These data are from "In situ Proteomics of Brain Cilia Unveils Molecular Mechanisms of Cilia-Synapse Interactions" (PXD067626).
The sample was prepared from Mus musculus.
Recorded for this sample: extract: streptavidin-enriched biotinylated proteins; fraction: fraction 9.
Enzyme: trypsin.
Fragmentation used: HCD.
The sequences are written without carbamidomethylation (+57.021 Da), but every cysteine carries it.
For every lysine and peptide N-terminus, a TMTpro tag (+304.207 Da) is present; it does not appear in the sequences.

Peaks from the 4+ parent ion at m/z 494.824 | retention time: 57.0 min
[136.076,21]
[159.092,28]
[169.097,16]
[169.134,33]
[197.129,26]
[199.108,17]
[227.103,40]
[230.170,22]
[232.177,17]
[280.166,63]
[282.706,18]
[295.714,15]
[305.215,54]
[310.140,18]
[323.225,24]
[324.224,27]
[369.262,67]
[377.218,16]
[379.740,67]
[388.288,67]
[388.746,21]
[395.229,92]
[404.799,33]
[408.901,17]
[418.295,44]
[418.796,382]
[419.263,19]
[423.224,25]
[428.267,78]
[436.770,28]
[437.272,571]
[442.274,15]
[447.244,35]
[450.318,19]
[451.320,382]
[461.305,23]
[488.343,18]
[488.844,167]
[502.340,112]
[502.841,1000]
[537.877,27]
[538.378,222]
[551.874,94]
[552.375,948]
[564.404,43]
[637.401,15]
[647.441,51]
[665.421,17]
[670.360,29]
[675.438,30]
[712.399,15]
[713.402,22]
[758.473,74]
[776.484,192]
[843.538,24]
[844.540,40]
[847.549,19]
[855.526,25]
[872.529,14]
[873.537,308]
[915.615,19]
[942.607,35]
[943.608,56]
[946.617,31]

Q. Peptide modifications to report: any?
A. Modified: yes (dehydration on T8).

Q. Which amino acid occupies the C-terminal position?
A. Residue: lysine (K).

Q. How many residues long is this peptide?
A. Its length is 10 residues.

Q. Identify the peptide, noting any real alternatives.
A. KVPAVPET(-h2o)LK
Confidence: 90%

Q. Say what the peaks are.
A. y1 at 451.32, y2 at 564.40, y2++ at 282.71, y3 at 647.44, y3++ at 324.22, y4 at 776.48, y4++ at 388.75, y5 at 873.54, y5++ at 437.27, b1++ at 369.26, b2++ at 418.80, b4++ at 502.84, b5++ at 552.38, b7++ at 665.42, y4-H2O at 758.47, y4-H2O++ at 379.74, y5-H2O at 855.53, y5-H2O++ at 428.27, internal PA at 169.10, internal VP-CO at 169.13, internal VP at 197.13, internal PE-CO at 199.11, internal PE at 227.10, internal PET(-h2o) at 310.14, internal PET(-h2o)L at 423.22, cleaved tag at 305.22

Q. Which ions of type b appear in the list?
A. b1, b2, b4, b5 and b7.